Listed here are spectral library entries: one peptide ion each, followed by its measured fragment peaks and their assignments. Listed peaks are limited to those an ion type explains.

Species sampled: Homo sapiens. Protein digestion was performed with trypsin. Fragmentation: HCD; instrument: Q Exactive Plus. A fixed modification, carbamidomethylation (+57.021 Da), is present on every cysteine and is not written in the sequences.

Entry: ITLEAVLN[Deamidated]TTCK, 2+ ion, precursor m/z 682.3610
129.103   74% (y1-H2O+), 130.086   27% (y1-NH3+), 147.113   81% (y1+),
187.144   87% (a2+), 197.128   99% (b2-H2O+), 215.139   97% (b2+),
307.144   19% (y2+), 310.213   53% (b3-H2O+), 408.191   14% (y3+),
457.264   16% (b4+), 509.238   17% (y4+), 624.269   48% (y5+),
737.350   91% (y6+), 836.423   62% (y7+), 907.443   100% (y8+),
1018.498   17% (y9-H2O+), 1036.505   90% (y9+), 1149.587   75% (y10+),
1250.612   41% (y11+)
Est. probability: 0.99

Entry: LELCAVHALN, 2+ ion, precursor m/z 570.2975
110.071   10% (imm(H)), 133.043   5% (imm(C(cam))), 133.061   33% (y1+),
157.134   2% (AL-CO internal), 181.108   2% (HA-CO internal), 185.128   2% (AL internal),
209.103   12% (HA internal), 215.139   89% (a2+), 225.124   1% (b2-H2O+),
237.134   3% (VH internal), 243.134   100% (b2+), 274.122   6% (LC internal),
277.155   3% (y5++), 308.171   9% (AVH internal), 317.180   2% (y3+),
322.187   5% (HAL internal), 331.143   2% (CAV internal), 345.159   4% (LCA internal),
356.217   7% (b3+), 379.208   8% (AVHA internal), 385.153   3% (ELC-H2O internal),
392.691   3% (y7++), 403.164   2% (ELC internal), 412.210   6% (b7++),
421.256   3% (VHAL internal), 436.232   3% (y4-H2O+), 437.214   4% (y4-NH3+),
440.720   2% (y8-NH3++), 444.226   3% (LCAV internal), 447.729   7% (b8++),
449.234   8% (y8++), 454.241   30% (y4+), 468.202   7% (CAVH internal),
474.204   2% (ELCA internal), 553.303   13% (y5+), 587.285   2% (b5+),
607.320   4% (y6-NH3+), 624.343   25% (y6+), 686.358   2% (b6+),
767.349   9% (y7-NH3+), 784.377   41% (y7+), 823.408   4% (b7+),
866.452   2% (a8+), 876.439   3% (b8-H2O+), 880.436   8% (y8-NH3+),
894.449   18% (b8+), 897.460   48% (y8+), 1007.533   5% (b9+),
1026.501   11% (y9+)
Est. probability: 0.99